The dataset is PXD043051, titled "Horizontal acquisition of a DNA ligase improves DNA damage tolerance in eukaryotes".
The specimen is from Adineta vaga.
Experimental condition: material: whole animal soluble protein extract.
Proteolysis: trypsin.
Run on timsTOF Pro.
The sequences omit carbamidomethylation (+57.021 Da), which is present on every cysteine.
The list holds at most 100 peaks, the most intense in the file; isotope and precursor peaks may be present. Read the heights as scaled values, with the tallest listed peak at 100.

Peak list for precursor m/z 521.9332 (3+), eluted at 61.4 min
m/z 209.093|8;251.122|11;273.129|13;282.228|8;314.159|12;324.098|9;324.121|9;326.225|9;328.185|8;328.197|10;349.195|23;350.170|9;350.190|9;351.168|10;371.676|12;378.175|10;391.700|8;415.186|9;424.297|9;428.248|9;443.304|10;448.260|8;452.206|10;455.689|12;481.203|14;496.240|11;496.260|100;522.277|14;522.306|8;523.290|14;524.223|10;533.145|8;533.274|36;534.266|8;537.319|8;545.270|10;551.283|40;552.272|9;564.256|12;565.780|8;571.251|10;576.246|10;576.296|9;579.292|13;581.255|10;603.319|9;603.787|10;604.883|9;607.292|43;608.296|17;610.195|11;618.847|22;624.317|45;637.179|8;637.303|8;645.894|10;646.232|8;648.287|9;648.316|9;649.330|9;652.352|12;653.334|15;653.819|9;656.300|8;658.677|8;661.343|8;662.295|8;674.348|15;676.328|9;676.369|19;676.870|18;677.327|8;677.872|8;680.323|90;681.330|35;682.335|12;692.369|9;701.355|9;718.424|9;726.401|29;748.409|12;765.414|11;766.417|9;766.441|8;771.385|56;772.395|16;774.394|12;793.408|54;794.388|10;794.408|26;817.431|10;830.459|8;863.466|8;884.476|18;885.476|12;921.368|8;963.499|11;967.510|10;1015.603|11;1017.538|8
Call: (pyro)-QPDKVELFQFMAK
Posterior probability: 0.99
Modifications: cyclisation to pyroglutamate on the N-terminus
Molecular formula: C73H110N16O20S
Theoretical neutral mass: 1562.7803 Da
Explained intensity: 46%
Bonds covered: 9 of 12
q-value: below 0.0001
Residues whose order the peaks leave open: Q1-P2, M11-K13
Fragment matches: {"209.09": "b2", "324.12": "b3", "349.20": "y3", "452.21": "b4", "496.26": "y4", "523.29": "a5", "533.27": "b5-H2O", "534.27": "b5-NH3", "551.28": "b5", "607.29": "y5-NH3", "608.30": "y5-NH3 isotope", "624.32": "y5", "680.32": "b6", "681.33": "b6 isotope", "682.34": "b6 2nd isotope", "765.41": "a7", "766.42": "a7 isotope", "771.39": "y6", "772.40": "y6 isotope", "793.41": "b7", "794.41": "b7 isotope", "884.48": "y7", "885.48": "y7 isotope"}